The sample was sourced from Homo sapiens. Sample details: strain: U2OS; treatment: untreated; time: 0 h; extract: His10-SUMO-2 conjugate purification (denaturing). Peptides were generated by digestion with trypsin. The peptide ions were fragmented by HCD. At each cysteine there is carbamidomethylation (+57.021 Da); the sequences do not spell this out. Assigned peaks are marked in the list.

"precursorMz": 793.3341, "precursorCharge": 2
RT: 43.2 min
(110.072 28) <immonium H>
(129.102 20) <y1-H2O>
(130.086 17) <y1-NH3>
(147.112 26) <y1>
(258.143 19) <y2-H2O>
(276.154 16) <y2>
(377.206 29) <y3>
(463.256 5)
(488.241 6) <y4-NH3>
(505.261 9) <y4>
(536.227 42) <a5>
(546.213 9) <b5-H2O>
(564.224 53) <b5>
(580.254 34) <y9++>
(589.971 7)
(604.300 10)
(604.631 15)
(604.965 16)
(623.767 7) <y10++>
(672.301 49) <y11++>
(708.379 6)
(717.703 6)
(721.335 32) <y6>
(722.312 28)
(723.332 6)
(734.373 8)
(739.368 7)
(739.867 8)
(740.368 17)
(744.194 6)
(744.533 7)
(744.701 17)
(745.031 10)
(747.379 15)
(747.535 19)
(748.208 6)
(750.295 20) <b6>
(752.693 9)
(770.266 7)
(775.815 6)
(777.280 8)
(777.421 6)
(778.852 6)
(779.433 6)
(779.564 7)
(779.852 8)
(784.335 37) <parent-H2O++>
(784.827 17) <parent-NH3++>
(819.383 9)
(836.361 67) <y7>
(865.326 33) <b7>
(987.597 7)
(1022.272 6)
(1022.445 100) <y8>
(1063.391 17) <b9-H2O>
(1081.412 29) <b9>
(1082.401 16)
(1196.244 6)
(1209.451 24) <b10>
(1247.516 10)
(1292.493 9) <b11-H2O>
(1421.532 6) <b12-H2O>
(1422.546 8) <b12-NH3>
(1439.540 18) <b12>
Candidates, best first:
1. (pyro)-QMPSHWDSEQTEK (confidence 0.99)
Modified residues: cyclisation to pyroglutamate on the N-terminus | Elemental formula: C67H96N18O25S | Calculated monoisotopic mass: 1584.6515 Da | Intensity explained: 70% | Bond coverage: 10 of 12